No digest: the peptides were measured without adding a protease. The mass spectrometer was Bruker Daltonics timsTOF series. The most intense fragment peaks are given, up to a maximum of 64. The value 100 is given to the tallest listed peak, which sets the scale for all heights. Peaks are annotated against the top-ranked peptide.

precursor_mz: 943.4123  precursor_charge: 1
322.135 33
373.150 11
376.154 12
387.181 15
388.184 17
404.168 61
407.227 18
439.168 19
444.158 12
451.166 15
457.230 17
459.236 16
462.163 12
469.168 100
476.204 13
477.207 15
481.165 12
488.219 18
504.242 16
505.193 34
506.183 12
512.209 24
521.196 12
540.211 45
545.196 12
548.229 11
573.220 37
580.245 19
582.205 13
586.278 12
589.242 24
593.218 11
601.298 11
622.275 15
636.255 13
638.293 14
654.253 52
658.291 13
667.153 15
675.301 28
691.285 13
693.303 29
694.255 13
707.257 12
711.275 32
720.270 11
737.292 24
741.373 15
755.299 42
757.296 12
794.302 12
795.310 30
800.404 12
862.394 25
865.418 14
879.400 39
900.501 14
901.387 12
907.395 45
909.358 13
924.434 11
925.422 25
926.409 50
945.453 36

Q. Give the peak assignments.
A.
622.275: y6
693.303: y7 +A
322.135: b3 +SYA
469.168: b4 +M(ox)
540.211: b5 +A
654.253: b6 +N
755.299: b7 +T
387.181: y4-NH3
457.230: y5-H2O
675.301: y7-H2O
451.166: b4-H2O
476.204: b5-CH4SO
636.255: b6-H2O
691.285: b7-CH4SO
737.292: b7-H2O
794.302: b8-H2O
795.310: b8-NH3
512.209: a5
879.400: prec-CH4SO
925.422: prec-H2O
926.409: prec-NH3

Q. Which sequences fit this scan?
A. SYAM(ox)ANTGI - 99%

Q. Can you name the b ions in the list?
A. b3, b4, b5, b6 and b7.